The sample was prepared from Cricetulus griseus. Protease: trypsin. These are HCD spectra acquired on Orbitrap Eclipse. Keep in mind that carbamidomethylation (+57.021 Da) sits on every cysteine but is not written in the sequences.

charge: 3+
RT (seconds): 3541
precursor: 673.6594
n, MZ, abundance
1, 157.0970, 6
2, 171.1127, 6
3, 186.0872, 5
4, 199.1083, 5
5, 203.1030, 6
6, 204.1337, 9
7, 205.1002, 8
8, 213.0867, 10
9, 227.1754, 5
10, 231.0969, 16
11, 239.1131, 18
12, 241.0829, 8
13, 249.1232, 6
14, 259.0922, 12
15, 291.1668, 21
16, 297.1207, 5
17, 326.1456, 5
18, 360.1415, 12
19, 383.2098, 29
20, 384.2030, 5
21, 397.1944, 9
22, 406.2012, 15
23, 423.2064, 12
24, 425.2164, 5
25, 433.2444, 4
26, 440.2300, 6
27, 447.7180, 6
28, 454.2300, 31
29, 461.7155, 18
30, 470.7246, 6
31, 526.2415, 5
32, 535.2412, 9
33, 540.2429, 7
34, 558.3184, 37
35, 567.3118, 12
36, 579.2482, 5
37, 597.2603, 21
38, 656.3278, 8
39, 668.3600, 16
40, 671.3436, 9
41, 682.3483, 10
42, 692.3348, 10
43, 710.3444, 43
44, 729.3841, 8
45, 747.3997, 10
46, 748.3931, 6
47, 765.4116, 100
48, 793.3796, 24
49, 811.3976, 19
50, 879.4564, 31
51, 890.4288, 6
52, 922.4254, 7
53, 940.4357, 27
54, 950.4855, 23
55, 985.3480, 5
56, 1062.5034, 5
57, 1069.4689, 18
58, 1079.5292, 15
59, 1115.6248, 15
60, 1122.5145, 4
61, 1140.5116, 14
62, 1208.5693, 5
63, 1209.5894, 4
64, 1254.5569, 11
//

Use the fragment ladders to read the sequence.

The precursor ion at m/z 673.6594 carries charge 3+, so its neutral mass is 2017.956 Da.

Start at 19.018 (water plus a proton) and follow the y series from the C-terminus:
y2 204.1337: +185.1159 = a gap that could be G + K
y3 291.1668: +87.0331 = S
y4 454.2300: +163.0632 = Y
y5 567.3118: +113.0818 = L/I
y6 668.3600: +101.0482 = T
y7 765.4116: +97.0516 = P
y8 879.4564: +114.0448 = N
y9 950.4855: +71.0291 = A
y10 1079.5292: +129.0437 = E
y11 1208.5693: +129.0401 = E
From the last y ion to the whole peptide (MH+): 810.39 = a stretch that the mass alone does not identify

The b ladder begins at 1.007 (a proton) and is read from the N-terminus:
b2 239.1131: +238.1058 = a gap that could be H + T
b3 326.1456: +87.0325 = S
b4 425.2164: +99.0708 = V
b5 540.2429: +115.0265 = a gap consistent with D
b6 597.2603: +57.0174 = G
b7 710.3444: +113.0841 = L/I
b8 811.3976: +101.0532 = T
b9 940.4357: +129.0381 = E
b10 1069.4689: +129.0332 = E
b11 1140.5116: +71.0427 = A
b12 1254.5569: +114.0453 = N

What the steps support is [238.1058 Da]SV[115.0265 Da]GLTEEANPTLYS[185.1159 Da]; they leave the rest open. L = Leu or Ile.

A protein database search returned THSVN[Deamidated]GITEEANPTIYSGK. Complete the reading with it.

Gap 238.1058 -> TH (238.107)
Gap 115.0265 -> N[Deamidated] (115.027)
Gap 185.1159 -> GK (185.116)
Calculated mass 2017.959 Da; observed 2017.956 Da.

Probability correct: 98%
Peak labels: 171.1127 [internal GI] | 186.0872 [internal AN] | 199.1083 [internal PT] | 203.1030 [internal TE-CO] | 204.1337 [y2] | 213.0867 [internal TE-H2O] | 231.0969 [internal TE] | 239.1131 [b2] | 241.0829 [internal EE-H2O] | 259.0922 [internal EE] | 291.1668 [y3] | 326.1456 [b3] | 360.1415 [internal TEE] | 383.2098 [y7++] | 397.1944 [b8-H2O++] | 406.2012 [b8++] | 425.2164 [b4] | 440.2300 [y8++] | 454.2300 [y4] | 461.7155 [b9-H2O++] | 470.7246 [b9++] | 526.2415 [b10-H2O++] | 535.2412 [b10++] | 540.2429 [b5] | 567.3118 [y5] | 579.2482 [b6-H2O] | 597.2603 [b6] | 668.3600 [y6] | 682.3483 [a7] | 692.3348 [b7-H2O] | 710.3444 [b7] | 747.3997 [y7-H2O] | 748.3931 [y7-NH3] | 765.4116 [y7] | 793.3796 [b8-H2O] | 811.3976 [b8] | 879.4564 [y8] | 922.4254 [b9-H2O] | 940.4357 [b9] | 950.4855 [y9] | 1062.5034 [y10-NH3] | 1069.4689 [b10] | 1079.5292 [y10] | 1122.5145 [b11-H2O] | 1140.5116 [b11] | 1208.5693 [y11] | 1254.5569 [b12]